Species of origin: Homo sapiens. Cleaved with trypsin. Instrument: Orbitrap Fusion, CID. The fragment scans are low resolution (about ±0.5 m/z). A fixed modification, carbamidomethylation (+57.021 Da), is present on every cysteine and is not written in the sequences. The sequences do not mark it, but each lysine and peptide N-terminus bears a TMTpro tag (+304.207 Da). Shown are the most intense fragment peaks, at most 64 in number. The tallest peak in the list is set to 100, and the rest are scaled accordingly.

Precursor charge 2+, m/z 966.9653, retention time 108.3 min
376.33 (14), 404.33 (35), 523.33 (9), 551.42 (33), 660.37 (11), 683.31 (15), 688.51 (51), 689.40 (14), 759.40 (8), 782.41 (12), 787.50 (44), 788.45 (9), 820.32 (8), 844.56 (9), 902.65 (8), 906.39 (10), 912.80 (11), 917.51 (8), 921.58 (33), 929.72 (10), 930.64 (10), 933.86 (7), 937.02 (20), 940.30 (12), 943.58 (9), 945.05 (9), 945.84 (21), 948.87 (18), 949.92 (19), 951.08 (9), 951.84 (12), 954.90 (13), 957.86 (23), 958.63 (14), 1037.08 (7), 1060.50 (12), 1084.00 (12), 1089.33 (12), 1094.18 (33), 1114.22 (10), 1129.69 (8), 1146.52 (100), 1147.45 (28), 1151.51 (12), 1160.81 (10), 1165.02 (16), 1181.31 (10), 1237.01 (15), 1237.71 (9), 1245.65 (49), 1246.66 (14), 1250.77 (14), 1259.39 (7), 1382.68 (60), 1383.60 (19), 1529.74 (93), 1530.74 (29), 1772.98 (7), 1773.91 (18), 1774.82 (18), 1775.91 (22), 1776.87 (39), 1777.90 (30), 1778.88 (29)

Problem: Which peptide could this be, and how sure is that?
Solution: VFHVGCFVCSTCR
Reliability: 99%

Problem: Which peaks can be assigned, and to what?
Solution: [(376.33, "a1"), (404.33, "b1"), (523.33, "y4"), (551.42, "b2"), (660.37, "a3"), (683.31, "y5"), (688.51, "b3"), (689.40, "b3 iso1"), (782.41, "y6"), (787.50, "b4"), (788.45, "b4 iso1"), (844.56, "b5"), (957.86, "precursor-H2O²⁺"), (1146.52, "y9"), (1147.45, "y9 iso1"), (1245.65, "y10"), (1246.66, "y10 iso1"), (1250.77, "b8"), (1382.68, "y11"), (1383.60, "y11 iso1"), (1529.74, "y12"), (1530.74, "y12 iso1")]

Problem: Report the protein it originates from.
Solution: Thyroid receptor-interacting protein 6 (TRIP6, Q15654), residues 299 to 311.

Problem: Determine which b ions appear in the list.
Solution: b1, b2, b3, b4, b5 and b8.

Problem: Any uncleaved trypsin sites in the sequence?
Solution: No missed cleavages.